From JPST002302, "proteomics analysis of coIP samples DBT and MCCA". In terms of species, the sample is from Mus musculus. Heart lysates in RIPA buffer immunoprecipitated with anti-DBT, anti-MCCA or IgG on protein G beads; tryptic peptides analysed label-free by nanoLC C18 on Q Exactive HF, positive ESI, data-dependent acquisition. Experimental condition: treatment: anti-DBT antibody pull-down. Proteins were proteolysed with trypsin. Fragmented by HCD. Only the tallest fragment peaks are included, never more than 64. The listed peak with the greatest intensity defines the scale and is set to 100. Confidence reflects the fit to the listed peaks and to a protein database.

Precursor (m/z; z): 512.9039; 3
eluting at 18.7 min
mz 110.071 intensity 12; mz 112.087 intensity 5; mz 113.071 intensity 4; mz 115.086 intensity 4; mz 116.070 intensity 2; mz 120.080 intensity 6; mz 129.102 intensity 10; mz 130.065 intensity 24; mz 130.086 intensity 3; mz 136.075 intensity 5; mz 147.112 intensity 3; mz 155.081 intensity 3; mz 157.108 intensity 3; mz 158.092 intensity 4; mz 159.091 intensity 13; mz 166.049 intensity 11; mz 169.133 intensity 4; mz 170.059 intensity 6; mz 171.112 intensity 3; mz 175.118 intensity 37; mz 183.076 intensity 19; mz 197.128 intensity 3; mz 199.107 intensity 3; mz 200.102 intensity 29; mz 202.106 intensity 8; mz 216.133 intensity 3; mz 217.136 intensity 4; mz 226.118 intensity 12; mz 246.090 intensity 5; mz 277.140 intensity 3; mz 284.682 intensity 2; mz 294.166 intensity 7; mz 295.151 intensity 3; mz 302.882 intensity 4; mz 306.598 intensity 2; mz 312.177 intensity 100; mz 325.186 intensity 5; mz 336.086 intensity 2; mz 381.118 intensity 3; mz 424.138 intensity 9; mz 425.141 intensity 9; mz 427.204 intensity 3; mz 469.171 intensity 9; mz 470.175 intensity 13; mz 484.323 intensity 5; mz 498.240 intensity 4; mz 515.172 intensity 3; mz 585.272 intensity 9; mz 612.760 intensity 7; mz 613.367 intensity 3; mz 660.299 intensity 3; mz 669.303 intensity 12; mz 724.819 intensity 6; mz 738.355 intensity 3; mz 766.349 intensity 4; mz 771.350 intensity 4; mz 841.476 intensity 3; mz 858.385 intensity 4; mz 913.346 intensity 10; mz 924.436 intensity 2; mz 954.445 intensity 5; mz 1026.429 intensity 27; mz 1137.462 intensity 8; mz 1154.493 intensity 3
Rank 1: not identified
Measured neutral mass: 1535.690 Da